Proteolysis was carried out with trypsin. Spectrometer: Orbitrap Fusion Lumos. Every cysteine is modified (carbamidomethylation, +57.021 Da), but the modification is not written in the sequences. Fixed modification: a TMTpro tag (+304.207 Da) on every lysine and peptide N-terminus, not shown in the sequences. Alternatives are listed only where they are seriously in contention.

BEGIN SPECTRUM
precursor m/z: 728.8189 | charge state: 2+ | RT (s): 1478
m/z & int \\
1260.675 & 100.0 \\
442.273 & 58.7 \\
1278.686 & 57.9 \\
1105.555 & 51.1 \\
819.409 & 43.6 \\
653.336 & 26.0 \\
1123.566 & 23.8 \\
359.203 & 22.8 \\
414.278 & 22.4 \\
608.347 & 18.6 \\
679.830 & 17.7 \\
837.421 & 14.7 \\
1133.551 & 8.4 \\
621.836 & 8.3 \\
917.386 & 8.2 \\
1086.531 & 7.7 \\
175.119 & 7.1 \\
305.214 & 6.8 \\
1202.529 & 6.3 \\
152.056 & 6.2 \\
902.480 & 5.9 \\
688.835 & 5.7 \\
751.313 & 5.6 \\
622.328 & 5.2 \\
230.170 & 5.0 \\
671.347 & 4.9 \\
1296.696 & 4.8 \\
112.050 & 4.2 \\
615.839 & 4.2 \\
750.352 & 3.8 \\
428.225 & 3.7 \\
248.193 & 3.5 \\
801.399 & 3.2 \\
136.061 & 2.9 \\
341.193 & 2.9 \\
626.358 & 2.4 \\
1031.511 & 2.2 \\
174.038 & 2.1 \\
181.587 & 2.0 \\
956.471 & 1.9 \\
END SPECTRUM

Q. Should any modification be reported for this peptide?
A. Yes, it is modified: phosphorylation on S3 and phosphorylation on S6.

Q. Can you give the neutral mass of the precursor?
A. By the relation M = (m/z − 1.00728) × 2, M is 1455.623 Da.

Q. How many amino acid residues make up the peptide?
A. Residues: 9.

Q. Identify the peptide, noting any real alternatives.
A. HPS[Phospho]PQS[Phospho]PSR
Assignment confidence: near certain

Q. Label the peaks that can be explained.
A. y1 at 175.119, whole tag at 305.214, y3-H2O at 341.193, y3 at 359.203, a1 at 414.278, y4-H3PO4 at 428.225, b1 at 442.273, b3-H3PO4 at 608.347, y6-H3PO4 at 653.336, p-H3PO4++ at 679.830, y6 at 751.313, y8-H3PO4 at 917.386